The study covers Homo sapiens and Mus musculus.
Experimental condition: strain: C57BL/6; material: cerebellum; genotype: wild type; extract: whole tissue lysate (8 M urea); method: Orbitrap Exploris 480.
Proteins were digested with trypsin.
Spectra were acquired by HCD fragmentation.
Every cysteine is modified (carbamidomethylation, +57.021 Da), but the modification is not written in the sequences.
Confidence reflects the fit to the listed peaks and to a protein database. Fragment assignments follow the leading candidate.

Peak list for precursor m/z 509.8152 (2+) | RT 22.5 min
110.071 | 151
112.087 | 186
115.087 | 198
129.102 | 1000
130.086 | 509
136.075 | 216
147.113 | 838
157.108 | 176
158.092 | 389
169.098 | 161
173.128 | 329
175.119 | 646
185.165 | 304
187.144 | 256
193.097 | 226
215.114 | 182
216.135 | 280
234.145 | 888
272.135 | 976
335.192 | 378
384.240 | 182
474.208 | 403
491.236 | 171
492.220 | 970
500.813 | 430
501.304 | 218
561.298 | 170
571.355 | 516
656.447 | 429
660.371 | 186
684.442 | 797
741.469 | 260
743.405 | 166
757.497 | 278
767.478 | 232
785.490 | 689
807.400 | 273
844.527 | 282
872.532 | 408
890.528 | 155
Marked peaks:
147.113	y1
234.145	y2
335.192	y3
571.355	b5
684.442	b6
785.490	b7
129.102	y1-H2O
130.086	y1-NH3
216.135	y2-H2O
767.478	b7-H2O
384.240	b7-H2O²⁺
656.447	a6
757.497	a7
500.813	precursor-H2O²⁺
501.304	precursor-NH3²⁺
112.087	R-NH3 immonium
Ranked matches:
* RLLTSITSK 99%
Modified residues: none | Matched intensity: 51% | Bond coverage: 4 of 8 | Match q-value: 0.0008 | Protein's organism: Mus musculus | Order not fixed by the main ion series: R1-S5